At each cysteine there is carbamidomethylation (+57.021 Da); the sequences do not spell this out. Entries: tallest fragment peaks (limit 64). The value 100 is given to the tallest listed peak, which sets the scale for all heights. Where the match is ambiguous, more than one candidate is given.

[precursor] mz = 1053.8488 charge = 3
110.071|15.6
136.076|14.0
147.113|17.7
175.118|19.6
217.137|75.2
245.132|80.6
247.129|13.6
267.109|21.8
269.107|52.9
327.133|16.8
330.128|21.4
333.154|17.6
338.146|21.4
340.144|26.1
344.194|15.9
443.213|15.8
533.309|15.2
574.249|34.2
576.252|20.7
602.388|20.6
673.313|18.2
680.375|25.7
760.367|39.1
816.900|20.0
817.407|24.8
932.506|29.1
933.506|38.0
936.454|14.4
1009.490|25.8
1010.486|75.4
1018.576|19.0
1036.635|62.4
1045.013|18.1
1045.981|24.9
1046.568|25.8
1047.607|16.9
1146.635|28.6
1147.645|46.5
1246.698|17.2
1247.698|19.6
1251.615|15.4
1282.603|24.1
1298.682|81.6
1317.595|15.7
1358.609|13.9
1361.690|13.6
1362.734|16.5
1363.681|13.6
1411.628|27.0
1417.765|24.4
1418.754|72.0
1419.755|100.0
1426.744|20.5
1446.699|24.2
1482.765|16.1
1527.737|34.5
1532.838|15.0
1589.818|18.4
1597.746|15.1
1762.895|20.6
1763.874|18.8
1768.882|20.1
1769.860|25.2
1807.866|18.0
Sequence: MHAAYVRPGGVHQDLPLGLMDDIYEFSK, probability 90%
Error: -2.3 ppm
Share of listed intensity explained: 17%
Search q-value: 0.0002
Organism: Bos taurus
Order taken from the database: M1-H2, A4-Y5, R7-D14, P16-L17, G18-S27
Annotation:
imm(H): 110.071
imm(Y): 136.076
y1+: 147.113
b2+: 269.107
b3+: 340.144
b5+: 574.249
b6+: 673.313
b14++: 760.367
b15++: 816.900
b15++ 13C: 817.407
y11+: 1317.595
y13+: 1527.737

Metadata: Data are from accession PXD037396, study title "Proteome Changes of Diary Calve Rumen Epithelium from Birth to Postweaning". Taxonomy: Bos taurus. Conditions of this sample: strain: Holstein; material: rumen epithelium. The digesting enzyme was trypsin. The spectra come from Q Exactive HF, and fragmentation was by HCD.